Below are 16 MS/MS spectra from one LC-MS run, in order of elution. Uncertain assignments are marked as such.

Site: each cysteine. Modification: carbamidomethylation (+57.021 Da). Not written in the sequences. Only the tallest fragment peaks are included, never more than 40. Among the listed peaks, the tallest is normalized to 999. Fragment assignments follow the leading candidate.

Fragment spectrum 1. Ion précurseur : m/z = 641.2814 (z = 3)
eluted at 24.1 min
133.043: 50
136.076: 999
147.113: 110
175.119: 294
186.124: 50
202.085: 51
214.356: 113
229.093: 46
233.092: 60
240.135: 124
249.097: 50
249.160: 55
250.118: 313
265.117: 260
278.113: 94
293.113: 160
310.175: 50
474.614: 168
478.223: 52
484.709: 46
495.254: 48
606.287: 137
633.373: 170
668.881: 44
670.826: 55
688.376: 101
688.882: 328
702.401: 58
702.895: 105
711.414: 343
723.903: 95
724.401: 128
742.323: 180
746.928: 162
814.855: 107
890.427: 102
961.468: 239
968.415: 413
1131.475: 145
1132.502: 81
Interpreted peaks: 136.076 (Y immonium), 175.119 (y1), 265.117 (a2), 961.468 (y10), 293.113 (b2), 606.287 (y6), 814.855 (y16++), 478.223 (y4), 133.043 (C(cam) immonium)
Rank 1: YECEGPSHGGLQGASSER at M+1
Assignment confidence: moderate
Neutral mass: 1920.822 Da (M+1 peak)

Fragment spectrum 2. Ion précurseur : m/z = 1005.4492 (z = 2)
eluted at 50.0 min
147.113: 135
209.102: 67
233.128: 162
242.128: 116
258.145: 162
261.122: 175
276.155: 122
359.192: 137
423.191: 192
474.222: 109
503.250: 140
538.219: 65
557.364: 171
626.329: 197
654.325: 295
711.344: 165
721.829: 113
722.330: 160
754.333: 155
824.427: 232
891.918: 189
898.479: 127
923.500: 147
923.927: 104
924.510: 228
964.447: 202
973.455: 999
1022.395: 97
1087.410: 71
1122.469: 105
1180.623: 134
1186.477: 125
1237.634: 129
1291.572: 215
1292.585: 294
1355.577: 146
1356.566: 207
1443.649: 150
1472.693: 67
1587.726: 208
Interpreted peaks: 1587.726 (b13), 423.191 (y3), 891.918 (y15-CH4SO++), 261.122 (b2), 258.145 (y2-H2O), 233.128 (a2), 754.333 (y12++), 1443.649 (y12-CH4SO), 923.500 (b8), 503.250 (b4), 359.192 (y3-CH4SO), 147.113 (y1), 276.155 (y2), 474.222 (y4-CH4SO), 923.927 (y15++), 1087.410 (y8), 1472.693 (b12), 538.219 (y4)
Rank 1: YPIEHGIITDW[Dioxidation]DDM[Oxidation]EK
Assignment confidence: high
Precursor error: +5.7 ppm
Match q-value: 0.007
From protein: Actin (DPMN_090905, A0A9D4KZH5)
Neutral mass: 2008.884 Da

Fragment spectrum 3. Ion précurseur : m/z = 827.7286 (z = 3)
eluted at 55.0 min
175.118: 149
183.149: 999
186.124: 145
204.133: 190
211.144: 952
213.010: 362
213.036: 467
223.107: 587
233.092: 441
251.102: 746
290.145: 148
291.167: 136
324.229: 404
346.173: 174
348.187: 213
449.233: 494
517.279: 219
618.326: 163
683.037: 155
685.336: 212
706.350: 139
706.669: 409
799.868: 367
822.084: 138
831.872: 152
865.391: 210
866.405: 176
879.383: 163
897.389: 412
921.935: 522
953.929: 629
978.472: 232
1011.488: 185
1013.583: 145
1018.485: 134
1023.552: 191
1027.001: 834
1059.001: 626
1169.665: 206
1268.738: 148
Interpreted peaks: 1027.001 (y19-CH4SO++), 251.102 (b2), 953.929 (y17++), 1059.001 (y19++), 223.107 (a2), 921.935 (y17-CH4SO++), 449.233 (y5), 233.092 (b2-H2O), 897.389 (y16++), 324.229 (internal IPI), 799.868 (y15-CH4SO++), 348.187 (y4), 865.391 (y16-CH4SO++), 204.133 (y2), 346.173 (b3-H2O), 879.383 (y9), 831.872 (y15++), 186.124 (y2-H2O), 291.167 (y3)
Rank 1: YSIPIIMHDRDLM[Oxidation]ACAQTGSGK at M+1
Assignment confidence: high
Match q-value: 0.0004
From protein: RNA helicase (DPMN_135998, A0A9D4JDD9)
Neutral mass: 2480.164 Da (M+1 peak)

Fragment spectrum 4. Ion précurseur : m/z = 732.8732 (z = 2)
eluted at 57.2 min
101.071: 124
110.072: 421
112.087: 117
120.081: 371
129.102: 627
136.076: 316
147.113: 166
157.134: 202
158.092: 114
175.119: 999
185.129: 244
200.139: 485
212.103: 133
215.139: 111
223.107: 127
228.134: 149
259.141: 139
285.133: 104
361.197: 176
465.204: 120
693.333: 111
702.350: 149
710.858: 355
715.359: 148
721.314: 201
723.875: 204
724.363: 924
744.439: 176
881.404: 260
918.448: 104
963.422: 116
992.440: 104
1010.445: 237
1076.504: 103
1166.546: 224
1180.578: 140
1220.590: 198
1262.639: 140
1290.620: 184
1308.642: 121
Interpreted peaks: no assignments
Rank 1: no peptide assigned
Neutral mass: 1463.732 Da

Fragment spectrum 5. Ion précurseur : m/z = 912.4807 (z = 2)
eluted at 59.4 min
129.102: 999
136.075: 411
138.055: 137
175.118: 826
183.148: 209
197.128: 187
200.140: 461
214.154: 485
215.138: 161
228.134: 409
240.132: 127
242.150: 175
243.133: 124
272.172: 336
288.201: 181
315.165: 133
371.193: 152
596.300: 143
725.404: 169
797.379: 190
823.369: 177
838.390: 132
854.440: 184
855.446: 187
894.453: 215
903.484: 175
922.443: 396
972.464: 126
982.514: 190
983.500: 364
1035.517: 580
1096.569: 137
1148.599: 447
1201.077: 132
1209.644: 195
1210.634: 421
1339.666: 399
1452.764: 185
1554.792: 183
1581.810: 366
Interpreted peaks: 175.118 (y1), 214.154 (a2), 1210.634 (y10), 1339.666 (y11), 1581.810 (y13), 983.500 (y8), 855.446 (y7 13C), 1452.764 (y12), 854.440 (y7), 288.201 (y2), 242.150 (b2), 725.404 (y6), 371.193 (b3), 596.300 (b5-NH3), 1096.569 (y9)
Rank 1: QIELENLQ[Deamidated]EQATHLR at M+1
Assignment confidence: high
From protein: Uncharacterized protein (DPMN_167854, A0A9D4F0Z7)
Neutral mass: 1822.947 Da (M+1 peak)

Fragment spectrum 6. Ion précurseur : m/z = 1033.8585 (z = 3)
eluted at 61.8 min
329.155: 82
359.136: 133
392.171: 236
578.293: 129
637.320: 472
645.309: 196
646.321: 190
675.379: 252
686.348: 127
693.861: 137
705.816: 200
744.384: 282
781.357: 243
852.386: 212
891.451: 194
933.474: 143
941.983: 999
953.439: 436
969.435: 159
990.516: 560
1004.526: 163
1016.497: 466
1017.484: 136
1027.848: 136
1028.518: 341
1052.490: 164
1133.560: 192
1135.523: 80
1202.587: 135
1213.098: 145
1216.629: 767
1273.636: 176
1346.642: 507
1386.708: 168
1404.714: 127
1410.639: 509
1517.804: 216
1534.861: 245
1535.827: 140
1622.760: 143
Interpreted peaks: 637.320 (y5), 744.384 (b7), 1517.804 (b14), 645.309 (b6), 891.451 (b8), 1133.560 (b10), 646.321 (b12++), 1273.636 (b12-H2O), 1386.708 (b13-H2O), 1004.526 (b9), 693.861 (b13-H2O++), 1404.714 (b13)
Rank 1: ALADHHVFLEGTLLKPN[Deamidated]MVTSGQSCSRK at M+2
Assignment confidence: low
Not ruled out: ALADHHVFLEGTLLKPNMVTSGQ[Deamidated]SCSRK at M+2 - very low; ALADHHVFLEGTLLKPNMVTSGQSCSRK at M+3 - very low
The extra dalton could be deamidation or an isotope peak.
Neutral mass: 3098.554 Da (M+2 peak)

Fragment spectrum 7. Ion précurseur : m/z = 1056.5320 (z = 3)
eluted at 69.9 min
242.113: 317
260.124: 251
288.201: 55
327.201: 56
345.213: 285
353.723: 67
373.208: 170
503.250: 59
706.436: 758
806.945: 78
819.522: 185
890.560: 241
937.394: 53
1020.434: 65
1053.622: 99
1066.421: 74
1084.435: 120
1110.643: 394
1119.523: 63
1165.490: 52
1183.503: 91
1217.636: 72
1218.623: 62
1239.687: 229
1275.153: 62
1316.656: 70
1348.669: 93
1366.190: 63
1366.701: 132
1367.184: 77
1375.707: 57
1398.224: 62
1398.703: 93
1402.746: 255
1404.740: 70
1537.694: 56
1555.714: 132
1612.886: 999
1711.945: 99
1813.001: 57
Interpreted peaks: 1612.886 (y14), 706.436 (y6), 1110.643 (y10), 242.113 (b3-H2O), 345.213 (y6-NH3++), 1402.746 (y12), 260.124 (b3), 890.560 (y8), 1239.687 (y11), 819.522 (y7), 373.208 (b4), 1555.714 (b16), 1053.622 (y9), 1711.945 (y15), 1348.669 (y25++), 806.945 (y14++), 1217.636 (y23++), 1316.656 (y25-CH4SO++), 353.723 (y6++), 1275.153 (y24++), 503.250 (internal PIYE), 1813.001 (y16), 1537.694 (b16-H2O), 288.201 (y2)
Rank 1: TTGIVM[Oxidation]DSGDGVS[Dehydrated]HTVPIYEGYALPHAILR
Assignment confidence: very low
Not ruled out: TTGIVM[Oxidation]DS[Dehydrated]GDGVSHTVPIYEGYALPHAILR - very low; TTGIVM[Oxidation]DSGD[Dehydrated]GVSHTVPIYEGYALPHAILR - very low
Localization is not certain.
Neutral mass: 3166.574 Da

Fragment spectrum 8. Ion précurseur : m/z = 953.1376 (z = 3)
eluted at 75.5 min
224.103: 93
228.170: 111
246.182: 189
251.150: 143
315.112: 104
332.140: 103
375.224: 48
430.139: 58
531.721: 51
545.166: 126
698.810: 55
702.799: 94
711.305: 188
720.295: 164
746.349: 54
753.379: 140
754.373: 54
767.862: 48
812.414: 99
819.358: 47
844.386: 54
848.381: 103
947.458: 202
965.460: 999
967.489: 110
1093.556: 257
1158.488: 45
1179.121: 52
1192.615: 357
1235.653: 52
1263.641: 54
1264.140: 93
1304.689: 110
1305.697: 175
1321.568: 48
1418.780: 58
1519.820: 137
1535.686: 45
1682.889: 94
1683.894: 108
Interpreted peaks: 965.460 (y8), 1192.615 (y10), 1093.556 (y9), 947.458 (parent-NH3+++), 246.182 (y2), 711.305 (b11-H2O++), 1305.697 (y11), 251.150 (internal HL), 753.379 (y6), 1519.820 (y13), 545.166 (b4-NH3), 228.170 (y2-H2O), 1683.894 (y14 13C), 315.112 (b2-NH3), 332.140 (b2), 1682.889 (y14), 1264.140 (y21++ 13C), 1418.780 (y12), 430.139 (b3-NH3), 1263.641 (y21++), 531.721 (b8++), 767.862 (b12-H2O++), 1321.568 (b10-NH3), 375.224 (y3), 1158.488 (b9-NH3), 1535.686 (b12-NH3)
Rank 1: CK[Carbamyl]DDVYTHLYTLIVKPDNTYEVK
Assignment confidence: moderate
Not ruled out: [Carbamyl]-CKDDVYTHLYTLIVKPDNTYEVK - very low
Localization is not certain.
From protein: Calreticulin (DPMN_030533, A0A9D4RI67)
Neutral mass: 2856.391 Da

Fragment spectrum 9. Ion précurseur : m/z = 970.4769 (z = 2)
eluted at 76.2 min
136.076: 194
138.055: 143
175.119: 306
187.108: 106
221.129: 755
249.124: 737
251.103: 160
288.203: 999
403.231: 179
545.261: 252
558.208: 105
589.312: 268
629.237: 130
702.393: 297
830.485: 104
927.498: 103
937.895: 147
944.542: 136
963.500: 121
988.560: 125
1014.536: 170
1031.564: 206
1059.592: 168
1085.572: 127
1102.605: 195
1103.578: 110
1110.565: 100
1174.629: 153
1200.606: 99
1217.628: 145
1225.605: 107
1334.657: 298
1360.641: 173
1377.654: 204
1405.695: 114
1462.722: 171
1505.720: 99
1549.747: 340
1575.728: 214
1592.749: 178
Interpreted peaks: no assignments
Rank 1: no reliable match
Neutral mass: 1938.939 Da

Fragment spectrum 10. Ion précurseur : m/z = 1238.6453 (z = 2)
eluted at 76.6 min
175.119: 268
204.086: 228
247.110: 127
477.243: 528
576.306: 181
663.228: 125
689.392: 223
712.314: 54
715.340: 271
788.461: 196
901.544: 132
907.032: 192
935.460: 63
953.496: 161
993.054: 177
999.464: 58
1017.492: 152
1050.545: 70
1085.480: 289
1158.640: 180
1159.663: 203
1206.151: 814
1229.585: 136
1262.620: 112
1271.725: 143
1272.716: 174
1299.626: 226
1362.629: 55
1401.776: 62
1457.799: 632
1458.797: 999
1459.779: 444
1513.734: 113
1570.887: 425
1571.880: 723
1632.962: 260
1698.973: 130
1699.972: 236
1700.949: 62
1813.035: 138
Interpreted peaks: 1458.797 (y14 13C), 1571.880 (y15 13C), 1457.799 (y14), 477.243 (y5), 1570.887 (y15), 175.119 (y1), 1699.972 (y16 13C), 1299.626 (b12-NH3), 689.392 (y7), 788.461 (y8), 576.306 (y6), 1158.640 (y11), 953.496 (b9-CH4SO), 1017.492 (b9), 1271.725 (y12), 901.544 (y9), 1698.973 (y16), 247.110 (b2), 663.228 (b6), 999.464 (b9-H2O), 712.314 (b7-CH4SO)
Rank 1: VM[Oxidation]EDGDLKIGEIQEIVLVGGSTR at M+2
Assignment confidence: moderate
Not ruled out: VM[Oxidation]EDGDLKIGEIQ[Deamidated]EIVLVGGSTR at M+1 - very low
The extra dalton could be deamidation or an isotope peak.
From protein: Uncharacterized protein (DPMN_156142, A0A9D4FP92)
Neutral mass: 2475.276 Da (M+2 peak)

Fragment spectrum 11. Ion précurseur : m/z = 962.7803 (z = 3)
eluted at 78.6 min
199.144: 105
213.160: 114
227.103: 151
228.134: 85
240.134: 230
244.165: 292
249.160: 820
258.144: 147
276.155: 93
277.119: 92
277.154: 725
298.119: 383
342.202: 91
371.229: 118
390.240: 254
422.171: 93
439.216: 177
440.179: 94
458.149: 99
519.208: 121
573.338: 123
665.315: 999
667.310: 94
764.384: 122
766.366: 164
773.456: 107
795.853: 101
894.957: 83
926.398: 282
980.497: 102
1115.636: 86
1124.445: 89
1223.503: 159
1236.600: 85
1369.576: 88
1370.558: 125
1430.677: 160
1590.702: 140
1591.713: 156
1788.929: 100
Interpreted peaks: 240.134 (b2-H2O), 258.144 (b2), 371.229 (b3), 980.497 (y10), 276.155 (y2)
Rank 1: EKLCYVALDFEQEMQTAASSSSLEK and a sodium ion in place of a proton (+21.982 Da), position not fixed by the fragments
Assignment confidence: very low
Neutral mass: 2885.319 Da

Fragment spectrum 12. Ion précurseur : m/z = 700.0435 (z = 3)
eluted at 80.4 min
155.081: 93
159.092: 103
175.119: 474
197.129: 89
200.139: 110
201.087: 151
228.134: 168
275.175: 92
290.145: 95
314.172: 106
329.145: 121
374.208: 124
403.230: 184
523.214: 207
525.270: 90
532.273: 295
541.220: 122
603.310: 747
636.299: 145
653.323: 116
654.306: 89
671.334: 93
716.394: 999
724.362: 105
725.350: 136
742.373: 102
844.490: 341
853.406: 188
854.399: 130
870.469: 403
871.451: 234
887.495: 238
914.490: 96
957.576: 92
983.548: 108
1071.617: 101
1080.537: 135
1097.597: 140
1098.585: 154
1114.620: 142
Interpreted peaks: 716.394 (y6), 603.310 (y5), 175.119 (y1), 870.469 (y7-NH3), 532.273 (y4), 887.495 (y7), 853.406 (b8-H2O), 403.230 (y3), 228.134 (internal LN), 201.087 (internal AE), 1114.620 (y9), 1097.597 (y9-NH3), 725.350 (b7-NH3), 1080.537 (b10-H2O), 541.220 (b5-NH3), 329.145 (b3), 653.323 (b6-H2O), 200.139 (internal LN-CO), 983.548 (y8-NH3), 314.172 (internal LAE), 724.362 (b7-H2O), 742.373 (b7), 290.145 (y2), 671.334 (b6), 654.306 (b6-NH3)
Rank 1: QAEQTLAELNIK[Carbamyl]LAEIDR
Assignment confidence: high
Precursor error: +1.0 ppm
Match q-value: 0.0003
Neutral mass: 2097.109 Da

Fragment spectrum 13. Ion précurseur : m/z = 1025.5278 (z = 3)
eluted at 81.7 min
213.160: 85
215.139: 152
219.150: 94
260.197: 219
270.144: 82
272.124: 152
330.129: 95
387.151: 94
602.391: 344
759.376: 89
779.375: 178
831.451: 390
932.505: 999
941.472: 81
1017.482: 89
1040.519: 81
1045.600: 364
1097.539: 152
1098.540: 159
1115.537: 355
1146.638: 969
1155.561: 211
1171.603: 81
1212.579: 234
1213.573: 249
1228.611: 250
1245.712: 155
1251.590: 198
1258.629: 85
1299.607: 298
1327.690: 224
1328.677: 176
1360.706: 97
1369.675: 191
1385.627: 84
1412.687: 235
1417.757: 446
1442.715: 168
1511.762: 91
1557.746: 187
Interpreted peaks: 932.505 (y9), 1146.638 (y11), 1417.757 (y14), 831.451 (y8), 1045.600 (y10), 1115.537 (b11), 602.391 (y6), 1228.611 (b12), 1327.690 (b13), 260.197 (y2), 1557.746 (b15), 779.375 (b15++), 1442.715 (b14), 1098.540 (b11-H2O 13C), 1245.712 (y12), 272.124 (internal DVG), 215.139 (internal TI), 1097.539 (b11-H2O), 330.129 (internal VDD), 387.151 (internal DDVG), 213.160 (internal LV), 270.144 (b3-H2O)
Rank 1: SSLGPEGLDKMLVDDVGDVTITNDGATILK at M+1
Assignment confidence: high
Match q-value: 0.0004
From protein: T-complex protein 1 subunit alpha (DPMN_102628, A0A9D4LJC9)
Neutral mass: 3073.562 Da (M+1 peak)

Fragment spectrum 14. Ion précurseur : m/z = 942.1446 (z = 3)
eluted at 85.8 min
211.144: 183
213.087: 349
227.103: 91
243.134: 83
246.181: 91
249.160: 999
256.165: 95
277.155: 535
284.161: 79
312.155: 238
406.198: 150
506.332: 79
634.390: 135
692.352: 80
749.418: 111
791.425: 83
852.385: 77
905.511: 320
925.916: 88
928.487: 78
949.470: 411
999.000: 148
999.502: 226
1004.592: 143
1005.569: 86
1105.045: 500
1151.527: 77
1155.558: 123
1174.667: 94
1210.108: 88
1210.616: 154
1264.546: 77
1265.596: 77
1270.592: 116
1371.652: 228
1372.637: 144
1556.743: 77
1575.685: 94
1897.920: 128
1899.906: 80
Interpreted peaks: no assignments
Rank 1: unidentified
Neutral mass: 2823.412 Da

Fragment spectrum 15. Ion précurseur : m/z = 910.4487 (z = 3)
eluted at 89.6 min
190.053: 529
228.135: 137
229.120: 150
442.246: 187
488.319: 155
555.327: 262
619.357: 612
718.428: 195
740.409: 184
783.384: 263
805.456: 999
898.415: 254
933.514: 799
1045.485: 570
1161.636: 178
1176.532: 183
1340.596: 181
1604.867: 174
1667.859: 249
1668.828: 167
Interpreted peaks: 805.456 (y7), 933.514 (y8), 619.357 (y5), 555.327 (b5), 718.428 (y6), 442.246 (b4), 1161.636 (y10), 488.319 (y4), 229.120 (internal DI)
Rank 1: AALWILGEYCSSSEDIQSVMTLVR at M+1
Assignment confidence: high
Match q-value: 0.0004
From protein: Coatomer subunit beta (DPMN_050297, A0A9D4HM55)
Neutral mass: 2728.324 Da (M+1 peak)

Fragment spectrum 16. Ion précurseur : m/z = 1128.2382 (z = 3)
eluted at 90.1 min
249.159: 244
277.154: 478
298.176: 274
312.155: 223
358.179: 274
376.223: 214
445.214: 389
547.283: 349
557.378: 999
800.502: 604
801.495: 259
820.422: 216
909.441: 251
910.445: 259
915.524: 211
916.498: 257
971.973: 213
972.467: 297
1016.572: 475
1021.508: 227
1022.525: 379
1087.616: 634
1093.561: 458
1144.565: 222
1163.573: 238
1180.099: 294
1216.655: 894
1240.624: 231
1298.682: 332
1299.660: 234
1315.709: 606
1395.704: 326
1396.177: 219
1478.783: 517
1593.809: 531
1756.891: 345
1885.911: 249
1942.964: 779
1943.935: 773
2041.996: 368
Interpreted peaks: 557.378 (y5), 1216.655 (y11), 1942.964 (y17), 1087.616 (y10), 1315.709 (y12), 800.502 (y7), 1593.809 (y14), 1478.783 (y13), 277.154 (internal YL), 1016.572 (y9), 1093.561 (b10), 445.214 (b4), 1022.525 (b9), 2041.996 (y18), 1756.891 (y15), 1298.682 (y12-NH3), 972.467 (y17++ 13C), 1180.099 (y21++), 358.179 (internal PIM[Oxidation]), 298.176 (b3), 910.445 (b8 13C), 909.441 (b8), 1885.911 (y16), 249.159 (internal YL-CO), 1240.624 (b11), 1021.508 (y18++), 1144.565 (y20++), 971.973 (y17++), 915.524 (y8)
Rank 1: SPIM[Oxidation]STYLLAFVVGEYDYVEATDKDGVLIR at M+2
Assignment confidence: very high
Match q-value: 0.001
From protein: Aminopeptidase (DPMN_188354, A0A9D4DQQ9)
Neutral mass: 3381.693 Da (M+2 peak)

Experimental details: Sample from Dreissena polymorpha. Peptides were generated by digestion with trypsin. Spectra were acquired on Q Exactive.